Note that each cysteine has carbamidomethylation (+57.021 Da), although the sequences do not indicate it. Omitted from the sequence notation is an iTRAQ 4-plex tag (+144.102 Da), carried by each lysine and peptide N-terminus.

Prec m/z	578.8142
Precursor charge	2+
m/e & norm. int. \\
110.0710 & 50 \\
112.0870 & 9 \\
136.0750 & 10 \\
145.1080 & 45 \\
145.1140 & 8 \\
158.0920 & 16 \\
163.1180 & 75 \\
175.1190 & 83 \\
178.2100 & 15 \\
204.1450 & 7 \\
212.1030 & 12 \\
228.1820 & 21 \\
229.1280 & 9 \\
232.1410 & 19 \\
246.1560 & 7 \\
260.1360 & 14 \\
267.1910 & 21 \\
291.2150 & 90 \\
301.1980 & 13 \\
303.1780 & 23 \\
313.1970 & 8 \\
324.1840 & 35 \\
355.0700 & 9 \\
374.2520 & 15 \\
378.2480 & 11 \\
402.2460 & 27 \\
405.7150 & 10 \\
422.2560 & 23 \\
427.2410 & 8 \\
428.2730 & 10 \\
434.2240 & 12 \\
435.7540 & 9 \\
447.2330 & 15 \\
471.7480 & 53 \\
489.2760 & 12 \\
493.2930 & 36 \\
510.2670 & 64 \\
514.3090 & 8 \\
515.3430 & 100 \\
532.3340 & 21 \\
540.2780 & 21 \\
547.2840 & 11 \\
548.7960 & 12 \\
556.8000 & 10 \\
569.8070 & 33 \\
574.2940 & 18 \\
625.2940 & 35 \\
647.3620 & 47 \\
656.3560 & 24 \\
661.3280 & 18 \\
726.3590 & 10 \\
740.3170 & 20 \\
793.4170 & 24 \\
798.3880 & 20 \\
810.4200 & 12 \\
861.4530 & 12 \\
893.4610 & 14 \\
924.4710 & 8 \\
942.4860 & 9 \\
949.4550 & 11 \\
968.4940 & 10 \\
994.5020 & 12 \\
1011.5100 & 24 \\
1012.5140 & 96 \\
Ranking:
- KDDYTAR - 99%
Modified residues: only the fixed ones
Calculated monoisotopic mass: 1155.6128 Da
Precursor error: +0.9 ppm
Share of listed intensity explained: 29%
Backbone bonds with an ion: 6 of 6
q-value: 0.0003
Observed mass: 1155.614 Da
Order not shown by the fragments: none
Assigned peaks: y1+ (175.1190); y4+ (510.2670); b3+ (647.3620); cleaved tag (145.1080); y5+ (625.2940); prec-H2O++ (569.8070); b2+ (532.3340); y6+ (740.3170); y1-NH3+ (158.0920); b5-H2O++ (447.2330); b5-H2O+ (893.4610); b4+ (810.4200); b4++ (405.7150); immonium Y (136.0750); y2-NH3+ (229.1280); immonium R-NH3 (112.0870); y2+ (246.1560)

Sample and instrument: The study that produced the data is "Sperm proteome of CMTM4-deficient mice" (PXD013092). This sample is of Mus musculus origin. Sample conditions: material: sperm; itraq mix: Cmtm4 knockout and wild type. Cleaved with trypsin. What were the spectra measured on? Q Exactive.